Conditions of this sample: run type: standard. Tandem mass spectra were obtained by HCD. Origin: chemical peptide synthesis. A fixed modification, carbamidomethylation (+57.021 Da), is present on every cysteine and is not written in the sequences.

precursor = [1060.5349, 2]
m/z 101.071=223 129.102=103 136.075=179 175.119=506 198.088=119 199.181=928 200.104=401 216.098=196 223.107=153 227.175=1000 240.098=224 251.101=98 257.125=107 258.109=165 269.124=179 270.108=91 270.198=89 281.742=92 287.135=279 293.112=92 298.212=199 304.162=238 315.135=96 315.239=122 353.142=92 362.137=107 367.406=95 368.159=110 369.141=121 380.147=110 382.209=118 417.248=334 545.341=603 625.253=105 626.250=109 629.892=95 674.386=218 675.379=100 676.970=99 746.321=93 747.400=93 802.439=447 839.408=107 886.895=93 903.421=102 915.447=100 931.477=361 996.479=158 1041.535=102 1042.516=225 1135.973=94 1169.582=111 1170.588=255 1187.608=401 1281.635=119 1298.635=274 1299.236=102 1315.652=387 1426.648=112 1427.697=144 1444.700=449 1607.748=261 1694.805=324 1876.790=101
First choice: LLAQSYEQQQEQEKLER - 99%
PTMs: none
Elemental formula: C90H146N26O33
Precursor error: +0.3 ppm
Share of listed intensity explained: 78%
Precursor neutral mass: 2119.055 Da
Assigned peaks: 175.119 is y1 +R; 304.162 is y2 +E; 417.248 is y3 +L; 545.341 is y4 +K; 674.386 is y5 +E; 802.439 is y6 +Q; 931.477 is y7 +E; 1187.608 is y9 +QQ; 1315.652 is y10 +Q; 1444.700 is y11 +E; 1607.748 is y12 +Y; 1694.805 is y13 +S; 227.175 is b2 +LL; 298.212 is b3 +A; 287.135 is y2-17; 1041.535 is y8-18; 1042.516 is y8-17; 1169.582 is y9-18; 1170.588 is y9-17; 1298.635 is y10-17; 1427.697 is y11-17; 903.421 is y14-17^2; 915.447 is b8-18; 199.181 is a2; 198.088 is internal QS-18; 200.104 is internal AQ; 216.098 is internal QS; 223.107 is internal SY-28; 240.098 is internal EQ-18; 251.101 is internal SY; 257.125 is internal QQ; 258.109 is internal EQ; 293.112 is internal YE; 362.137 is internal SYE-18; 380.147 is internal SYE; 101.071 is immonium Q; 136.075 is immonium Y